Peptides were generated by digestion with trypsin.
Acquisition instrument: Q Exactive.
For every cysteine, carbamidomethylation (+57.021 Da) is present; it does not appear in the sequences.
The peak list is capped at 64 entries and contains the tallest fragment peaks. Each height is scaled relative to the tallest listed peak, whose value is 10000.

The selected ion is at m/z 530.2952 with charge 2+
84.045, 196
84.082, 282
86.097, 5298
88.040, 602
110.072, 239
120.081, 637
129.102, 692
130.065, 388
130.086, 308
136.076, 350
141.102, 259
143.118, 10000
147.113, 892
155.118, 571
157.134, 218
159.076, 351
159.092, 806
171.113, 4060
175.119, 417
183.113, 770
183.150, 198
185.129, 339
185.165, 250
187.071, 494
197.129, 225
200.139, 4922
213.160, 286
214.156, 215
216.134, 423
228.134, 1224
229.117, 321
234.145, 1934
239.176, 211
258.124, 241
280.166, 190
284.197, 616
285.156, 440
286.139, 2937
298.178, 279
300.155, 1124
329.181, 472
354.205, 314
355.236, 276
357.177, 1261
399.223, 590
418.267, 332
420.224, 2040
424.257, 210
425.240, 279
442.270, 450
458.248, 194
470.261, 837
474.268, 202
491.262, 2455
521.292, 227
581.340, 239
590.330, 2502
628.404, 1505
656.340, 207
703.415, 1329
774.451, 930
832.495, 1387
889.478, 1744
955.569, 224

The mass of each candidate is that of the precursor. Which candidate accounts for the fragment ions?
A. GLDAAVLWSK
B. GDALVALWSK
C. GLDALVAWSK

Option C. Ion matches (b and y): 9 for A, 5 for B and 12 for C.

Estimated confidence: near certain, 99%
What each peak is:
  143.118 a2
  86.097 immonium L/I
  171.113 b2
  286.139 b3
  590.330 y5
  491.262 y4
  420.224 y3
  234.145 y2
  889.478 y8
  703.415 y6
  357.177 b4
  300.155 int LDA
  774.451 y7
  147.113 y1
  470.261 b5
  159.092 immonium W
  129.102 y1-H2O
  284.197 int ALV
  88.040 immonium D
  399.223 int DALV
  187.071 int DA
  329.181 a4
  216.134 y2-H2O
  159.076 int DA-CO
  185.129 int AL
  229.117 int LD
  130.086 y1-NH3
  213.160 int LV
  84.082 immonium K-NH3
  355.236 int ALVA
  185.165 int LV-CO
  258.124 int AW
  521.292 prec-H2O++
  157.134 int AL-CO
Looks chimeric with: NIGFPLSLAK, charge 2, m/z 530.31; its peaks: b2 228.134, b3 285.156, y4 418.267, y6 628.404, y8 832.495